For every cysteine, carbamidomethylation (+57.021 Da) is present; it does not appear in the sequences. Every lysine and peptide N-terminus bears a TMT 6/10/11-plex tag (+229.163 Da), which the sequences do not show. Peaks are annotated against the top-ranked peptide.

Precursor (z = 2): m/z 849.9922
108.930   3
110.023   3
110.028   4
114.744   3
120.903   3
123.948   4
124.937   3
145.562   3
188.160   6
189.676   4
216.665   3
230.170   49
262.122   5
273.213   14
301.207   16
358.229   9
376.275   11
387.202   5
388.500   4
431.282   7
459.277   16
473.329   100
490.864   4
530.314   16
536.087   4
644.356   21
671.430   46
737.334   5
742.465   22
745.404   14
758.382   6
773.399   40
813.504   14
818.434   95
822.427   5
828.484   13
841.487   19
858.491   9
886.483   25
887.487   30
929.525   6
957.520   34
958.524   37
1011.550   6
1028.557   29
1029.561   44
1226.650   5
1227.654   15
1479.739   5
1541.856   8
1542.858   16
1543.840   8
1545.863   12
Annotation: y1 at 376.275; y2 at 473.329; y4 at 671.430; y5 at 742.465; y6 at 813.504; b1 at 301.207; b2 at 358.229; b3 at 459.277; b4 at 530.314; b5 at 644.356; b6 at 773.399; b7 at 886.483; b8 at 957.520; b9 at 1028.557; b11 at 1226.650; a1 at 273.213; a3 at 431.282; a6 at 745.404; a7 at 858.491; a8 at 929.525; precursor-NH3^2 at 841.487; tag ion at 230.170; b8 13C at 958.524
Possible sequences: {"AGTANELAAPTPK": "firm, 99%"}
Modifications: only the fixed ones; Formula: C69[13C]8H129N17[15N]2O23; Calculated mass: 1697.9718 Da; Explained intensity: 63%; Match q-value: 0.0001; Neutral mass: 1697.970 Da; Order not shown by the fragments: P10-T11

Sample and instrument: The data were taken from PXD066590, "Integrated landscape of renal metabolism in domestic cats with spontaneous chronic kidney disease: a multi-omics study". Sample species: Felis catus. Sample conditions: material: kidney medulla. Digestion enzyme: trypsin. Instrument: Orbitrap Fusion Lumos.